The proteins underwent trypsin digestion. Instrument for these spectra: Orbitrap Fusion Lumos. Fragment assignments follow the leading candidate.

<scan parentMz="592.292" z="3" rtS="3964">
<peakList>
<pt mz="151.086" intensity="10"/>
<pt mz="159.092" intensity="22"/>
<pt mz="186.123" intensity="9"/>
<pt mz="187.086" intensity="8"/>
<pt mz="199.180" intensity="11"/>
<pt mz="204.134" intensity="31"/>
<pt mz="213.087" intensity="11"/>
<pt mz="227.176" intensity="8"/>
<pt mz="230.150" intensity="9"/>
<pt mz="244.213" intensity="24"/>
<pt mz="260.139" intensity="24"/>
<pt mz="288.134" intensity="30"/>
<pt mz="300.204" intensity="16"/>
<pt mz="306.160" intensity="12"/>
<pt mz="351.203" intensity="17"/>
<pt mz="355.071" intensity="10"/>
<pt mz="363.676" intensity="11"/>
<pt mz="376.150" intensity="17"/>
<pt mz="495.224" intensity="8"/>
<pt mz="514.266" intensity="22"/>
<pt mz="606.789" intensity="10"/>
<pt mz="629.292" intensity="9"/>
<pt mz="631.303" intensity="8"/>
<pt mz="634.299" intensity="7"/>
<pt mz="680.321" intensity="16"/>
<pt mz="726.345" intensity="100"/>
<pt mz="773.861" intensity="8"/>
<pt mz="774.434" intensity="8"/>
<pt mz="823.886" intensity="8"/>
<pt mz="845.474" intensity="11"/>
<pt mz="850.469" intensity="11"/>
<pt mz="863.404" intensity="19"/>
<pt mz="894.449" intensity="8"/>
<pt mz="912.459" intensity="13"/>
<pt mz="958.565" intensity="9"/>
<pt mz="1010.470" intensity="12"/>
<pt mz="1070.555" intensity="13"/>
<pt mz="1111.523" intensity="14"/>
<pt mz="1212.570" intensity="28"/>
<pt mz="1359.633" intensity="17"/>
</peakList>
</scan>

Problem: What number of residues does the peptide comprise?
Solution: Its length is 14 residues.

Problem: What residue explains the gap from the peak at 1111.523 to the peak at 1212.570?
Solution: Delta = 101.047; match: threonine (T) (residue mass 101.048).

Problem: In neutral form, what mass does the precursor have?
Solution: 1773.854 Da. Working: subtract the proton mass 1.00728 from the m/z, then multiply by 3.

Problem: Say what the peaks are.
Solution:
y6 726.345
y2 204.134
TW internal 288.134
y10 1212.570
TW-28 internal 260.139
y4 514.266
immonium W 159.092
y7 863.404
y11 1359.633
PDY internal 376.150
y3 351.203
y11^2 680.321
y9 1111.523
b7 912.459
y8 1010.470
PD internal 213.087
y6^2 363.676
y10^2 606.789
y5 629.292
y2-18 186.123
b2 230.150
b10^2 631.303
b7-18 894.449
y13^2 823.886

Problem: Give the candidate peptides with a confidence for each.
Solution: KTWFTTFHPDYFGK
Chance of being right: 99%

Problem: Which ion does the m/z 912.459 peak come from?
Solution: You are looking at b7 at m/z 912.459, which corresponds to the first 7 residues (KTWFTTF), charge 1+.